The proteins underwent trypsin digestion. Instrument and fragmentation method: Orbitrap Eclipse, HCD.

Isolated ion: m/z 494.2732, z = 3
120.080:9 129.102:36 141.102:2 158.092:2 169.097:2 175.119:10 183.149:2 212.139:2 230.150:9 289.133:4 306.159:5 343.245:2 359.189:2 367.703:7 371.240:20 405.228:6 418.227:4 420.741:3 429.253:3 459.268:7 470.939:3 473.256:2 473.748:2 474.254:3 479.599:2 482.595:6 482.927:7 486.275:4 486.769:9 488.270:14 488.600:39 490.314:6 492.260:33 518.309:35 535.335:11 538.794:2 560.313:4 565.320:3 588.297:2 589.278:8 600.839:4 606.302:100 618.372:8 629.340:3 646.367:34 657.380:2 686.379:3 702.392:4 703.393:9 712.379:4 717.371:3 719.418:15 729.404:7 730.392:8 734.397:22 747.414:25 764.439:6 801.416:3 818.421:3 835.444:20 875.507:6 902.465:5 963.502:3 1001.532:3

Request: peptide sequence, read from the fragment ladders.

Converting the precursor at m/z 494.2732 (3+) to neutral mass gives 1479.798 Da.

Start at 19.018 (water plus a proton) and follow the y series from the C-terminus:
y1 175.119: +156.101 = R
y2 306.159: +131.040 = M
y3 405.228: +99.069 = V
y4 492.260: +87.032 = S
y5 606.302: +114.042 = N
y6 734.397: +128.095 = K
y7 835.444: +101.047 = T
y8 963.502: +128.058 = Q
Going from the last y ion to the whole peptide (MH+): 517.30 = residues left unassigned

With a proton (1.007) as the starting point, the b ladder from the N-terminus reads:
b ion 371.240: +370.233 = residues left unassigned
b ion 518.309: +147.069 = F
b ion 646.367: +128.058 = Q
b ion 747.414: +101.047 = T
b ion 875.507: +128.093 = K

Together the steps give (370.233 Da)FQTKNSVMR, with each open stretch written as its mass.

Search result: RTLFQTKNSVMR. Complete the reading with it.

RTL weighs 370.233, for the gap of 370.233.
Total: 1479.798 Da calculated, 1479.798 Da from the precursor.

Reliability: 0.99
Fragment annotation:
ion	m/z
F immonium	120.08
y1-NH3	158.09
y1	175.12
internal TK-H2O	212.14
internal TK	230.15
y2-NH3	289.13
y2	306.16
a3	343.25
y6-NH3++	359.19
y6++	367.70
b3	371.24
y3	405.23
y7++	418.23
b7-H2O++	429.25
y4-H2O	474.25
b8-H2O++	486.28
b8-NH3++	486.77
prec-H2O+++	488.27
prec-NH3+++	488.60
a4	490.31
y4	492.26
b4	518.31
b9++	538.79
y5-H2O	588.30
y5-NH3	589.28
y5	606.30
a5	618.37
b5-NH3	629.34
b5	646.37
y6-NH3	717.37
a6	719.42
b6-H2O	729.40
b6-NH3	730.39
y6	734.40
b6	747.41
y7-NH3	818.42
y7	835.44
b7	875.51
y8	963.50